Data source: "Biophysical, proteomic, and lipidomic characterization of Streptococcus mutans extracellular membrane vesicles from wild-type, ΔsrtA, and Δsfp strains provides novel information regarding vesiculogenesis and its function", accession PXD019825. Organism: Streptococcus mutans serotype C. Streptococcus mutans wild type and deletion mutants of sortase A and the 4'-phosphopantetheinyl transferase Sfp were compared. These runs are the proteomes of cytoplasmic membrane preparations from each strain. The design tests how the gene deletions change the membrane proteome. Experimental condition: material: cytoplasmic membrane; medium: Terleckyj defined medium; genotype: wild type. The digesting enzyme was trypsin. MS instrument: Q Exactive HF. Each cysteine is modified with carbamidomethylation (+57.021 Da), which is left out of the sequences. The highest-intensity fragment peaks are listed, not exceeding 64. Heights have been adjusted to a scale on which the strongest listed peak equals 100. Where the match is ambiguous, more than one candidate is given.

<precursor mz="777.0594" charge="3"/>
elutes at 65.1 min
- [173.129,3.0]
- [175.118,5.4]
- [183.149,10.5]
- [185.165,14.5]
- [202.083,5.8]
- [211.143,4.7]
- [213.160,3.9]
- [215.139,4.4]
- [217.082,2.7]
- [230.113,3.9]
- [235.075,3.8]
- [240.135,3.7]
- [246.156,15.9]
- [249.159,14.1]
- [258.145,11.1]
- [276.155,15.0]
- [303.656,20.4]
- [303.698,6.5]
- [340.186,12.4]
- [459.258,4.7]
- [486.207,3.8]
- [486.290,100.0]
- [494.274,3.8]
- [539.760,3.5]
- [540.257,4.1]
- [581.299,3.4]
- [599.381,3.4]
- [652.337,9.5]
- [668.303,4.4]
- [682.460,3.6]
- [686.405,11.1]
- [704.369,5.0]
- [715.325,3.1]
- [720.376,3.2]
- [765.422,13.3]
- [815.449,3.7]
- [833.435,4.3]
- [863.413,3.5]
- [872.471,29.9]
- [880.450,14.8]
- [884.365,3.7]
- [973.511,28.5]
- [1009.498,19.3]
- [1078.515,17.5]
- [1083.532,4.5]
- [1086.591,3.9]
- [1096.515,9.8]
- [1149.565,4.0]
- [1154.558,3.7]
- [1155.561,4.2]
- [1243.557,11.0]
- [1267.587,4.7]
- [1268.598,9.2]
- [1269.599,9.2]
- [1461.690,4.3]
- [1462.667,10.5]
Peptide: VLSGHSAIDESM(ox)LTGESIPIEK [secure]
Modified residues: oxidation on M12; Mass error: +1.9 ppm; Explained intensity: 68%; Bond coverage: 16 of 21; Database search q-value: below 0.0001; Precursor neutral mass: 2328.156 Da; Residues whose order the peaks leave open: V1-L2, S3-H5, P19-I20, E21-K22
Annotated peaks: int IP-CO 183.149; a2 185.165; int IP 211.143; b2 213.160; int LT 215.139; int ES 217.082; int SM(ox) 235.075; y2-H2O 258.145; y2 276.155; int PIE 340.186; y4 486.290; b5 494.274; b11-H2O^2 539.760; b11-H2O^2 isotope 540.257; b6 581.299; y5 599.381; b7 652.337; y6 686.405; b8 765.422; y7 815.449; y8 872.471; b9 880.450; y9 973.511; b10 1009.498; b11-H2O 1078.515; y10 1086.591; b11 1096.515; b12 1243.557